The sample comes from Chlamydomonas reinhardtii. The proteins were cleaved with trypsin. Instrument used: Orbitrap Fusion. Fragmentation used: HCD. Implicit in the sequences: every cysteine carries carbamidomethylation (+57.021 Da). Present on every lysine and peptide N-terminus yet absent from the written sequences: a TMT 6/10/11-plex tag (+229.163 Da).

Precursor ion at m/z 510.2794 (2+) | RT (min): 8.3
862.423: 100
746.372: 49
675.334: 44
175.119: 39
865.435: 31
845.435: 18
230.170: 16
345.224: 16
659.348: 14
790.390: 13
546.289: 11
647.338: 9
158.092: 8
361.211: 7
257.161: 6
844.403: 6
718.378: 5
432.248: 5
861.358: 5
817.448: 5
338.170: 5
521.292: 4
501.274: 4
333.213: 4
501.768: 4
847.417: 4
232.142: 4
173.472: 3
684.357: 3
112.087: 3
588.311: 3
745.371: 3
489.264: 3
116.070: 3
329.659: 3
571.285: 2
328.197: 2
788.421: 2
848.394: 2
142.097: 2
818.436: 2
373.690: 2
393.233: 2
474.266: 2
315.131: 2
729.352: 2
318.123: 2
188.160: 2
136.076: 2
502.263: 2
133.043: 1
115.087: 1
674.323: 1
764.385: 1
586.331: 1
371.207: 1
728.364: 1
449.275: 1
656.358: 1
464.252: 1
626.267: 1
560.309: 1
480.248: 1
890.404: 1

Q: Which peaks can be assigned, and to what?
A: 112.087 is immonium R-NH3, 158.092 is y1-NH3, 175.119 is y1, 230.170 is intact tag, 257.161 is y2-NH3, 315.131 is int ANE, 328.197 is y3-NH3, 333.213 is a1, 345.224 is y3, 361.211 is b1, 432.248 is b2, 474.266 is y4, 501.274 is precursor-H2O^2+, 501.768 is precursor-NH3^2+, 546.289 is b3, 571.285 is y5-NH3, 588.311 is y5, 647.338 is a4, 659.348 is y6, 675.334 is b4, 718.378 is a5, 728.364 is b5-H2O, 729.352 is b5-NH3, 746.372 is b5, 817.448 is a6, 845.435 is b6

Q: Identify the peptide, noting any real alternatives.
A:
1. MANEAVR (99%)

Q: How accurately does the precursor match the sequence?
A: The theoretical m/z is 510.2789, which gives an error of +1.0 ppm.

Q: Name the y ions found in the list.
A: y1, y3, y4, y5 and y6.

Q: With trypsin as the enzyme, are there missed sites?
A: Zero.